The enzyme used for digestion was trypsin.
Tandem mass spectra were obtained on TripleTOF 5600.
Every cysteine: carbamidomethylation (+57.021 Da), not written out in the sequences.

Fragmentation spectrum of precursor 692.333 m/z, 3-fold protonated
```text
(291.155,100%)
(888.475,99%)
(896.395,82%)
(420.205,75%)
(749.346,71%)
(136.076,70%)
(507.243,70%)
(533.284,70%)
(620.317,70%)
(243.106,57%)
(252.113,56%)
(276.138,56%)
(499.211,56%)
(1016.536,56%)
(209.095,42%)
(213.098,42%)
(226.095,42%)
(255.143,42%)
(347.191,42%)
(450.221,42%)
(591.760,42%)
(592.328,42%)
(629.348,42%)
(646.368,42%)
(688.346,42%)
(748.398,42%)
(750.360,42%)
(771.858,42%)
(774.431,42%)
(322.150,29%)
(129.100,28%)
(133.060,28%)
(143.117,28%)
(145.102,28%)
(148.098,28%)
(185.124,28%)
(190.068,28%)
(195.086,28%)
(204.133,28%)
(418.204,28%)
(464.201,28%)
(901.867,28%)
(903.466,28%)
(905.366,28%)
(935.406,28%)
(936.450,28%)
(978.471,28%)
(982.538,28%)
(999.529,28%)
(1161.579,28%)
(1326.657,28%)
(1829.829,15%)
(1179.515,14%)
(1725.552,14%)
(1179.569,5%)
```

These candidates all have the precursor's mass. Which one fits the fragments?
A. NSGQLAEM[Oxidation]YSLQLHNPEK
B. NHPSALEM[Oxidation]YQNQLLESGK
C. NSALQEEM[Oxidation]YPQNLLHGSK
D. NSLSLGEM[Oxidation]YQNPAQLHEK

NHPSALEM[Oxidation]YQNQLLESGK, labeled B.

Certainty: 0.99
Assigned peaks:
204.13	y2
420.21	y4
533.28	y5
646.37	y6
774.43	y7
888.48	y8
1016.54	y9
1326.66	y11
252.11	b2
620.32	b6
749.35	b7
896.40	b8
771.86	b13 2+
936.45	b16 2+
629.35	y6-NH3
999.53	y9-NH3
1161.58	y10-H2O
243.11	internal-QN
322.15	internal-HPS
136.08	immonium Y